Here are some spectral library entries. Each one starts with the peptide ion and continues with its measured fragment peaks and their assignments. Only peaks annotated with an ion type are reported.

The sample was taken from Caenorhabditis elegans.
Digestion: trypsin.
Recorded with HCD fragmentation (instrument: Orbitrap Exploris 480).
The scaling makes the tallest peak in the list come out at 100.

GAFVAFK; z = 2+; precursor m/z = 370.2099
120.080:100 F immonium
129.065:25 b2
129.101:14 y1-H2O
130.085:10 y1-NH3
143.117:2 VA-CO internal
147.112:28 y1
171.111:4 VA internal
191.117:11 AF-CO internal
219.112:4 AF internal
219.148:29 FV-CO internal
247.142:11 FV internal
276.133:8 b3
276.170:4 y2-H2O
294.179:29 y2
306.180:5 y5^2
318.178:13 AFV internal
361.204:2 p-H2O^2
365.216:51 y3
464.284:38 y4
611.352:36 y5
Confidence in the match: very high

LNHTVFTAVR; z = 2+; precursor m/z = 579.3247
120.080:6 F immonium
158.092:4 y1-NH3
175.118:22 y1
200.138:4 a2
211.108:7 b2-NH3
221.102:3 HT-H2O internal
228.134:6 b2
239.113:18 HT internal
252.108:11 NH internal
257.161:4 y2-NH3
345.223:5 y3
347.181:12 b3-H2O
348.164:12 b3-NH3
365.192:25 b3
446.271:12 y4
448.231:6 b4-H2O
449.212:8 b4-NH3
456.753:61 y8-H2O^2
465.758:59 y8^2
513.776:7 y9-H2O^2
514.268:12 y9-NH3^2
522.780:20 y9^2
547.298:5 b5-H2O
565.309:3 b5
570.314:19 p-H2O^2
570.811:45 p-NH3^2
593.337:45 y5
692.404:64 y6
775.443:7 y7-H2O
793.452:100 y7
912.508:3 y8-H2O
930.508:27 y8
Confidence in the match: very high